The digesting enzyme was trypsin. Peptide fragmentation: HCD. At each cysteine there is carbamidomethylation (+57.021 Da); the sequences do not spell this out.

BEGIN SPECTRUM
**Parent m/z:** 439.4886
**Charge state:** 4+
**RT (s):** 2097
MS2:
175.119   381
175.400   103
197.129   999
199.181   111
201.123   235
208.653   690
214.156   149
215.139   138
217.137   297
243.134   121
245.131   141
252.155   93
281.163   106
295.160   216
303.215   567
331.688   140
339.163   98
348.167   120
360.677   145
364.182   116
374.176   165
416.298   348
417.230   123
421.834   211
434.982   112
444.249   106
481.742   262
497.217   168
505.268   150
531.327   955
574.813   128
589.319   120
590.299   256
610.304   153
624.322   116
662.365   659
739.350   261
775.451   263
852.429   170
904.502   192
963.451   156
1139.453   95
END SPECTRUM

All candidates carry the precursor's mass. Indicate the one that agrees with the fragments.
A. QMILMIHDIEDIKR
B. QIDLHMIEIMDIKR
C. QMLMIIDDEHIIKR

B (QIDLHMIEIMDIKR).

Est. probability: 99%
Annotation: y1 = 175.119 | y2 = 303.215 | y3 = 416.298 | y3^2 = 208.653 | y4 = 531.327 | y5 = 662.365 | y5^2 = 331.688 | y6 = 775.451 | y7 = 904.502 | y9^2 = 574.813 | y12^3 = 505.268 | b5-17 = 590.299 | b5-18^2 = 295.160 | b6-18^2 = 360.677 | b8-18^2 = 481.742 | a2 = 214.156 | p-18^4 = 434.982 | internal IE-28 = 215.139 | internal MI-28 = 217.137 | internal IE = 243.134 | internal MI = 245.131 | internal MIE = 374.176 | internal DLHM = 497.217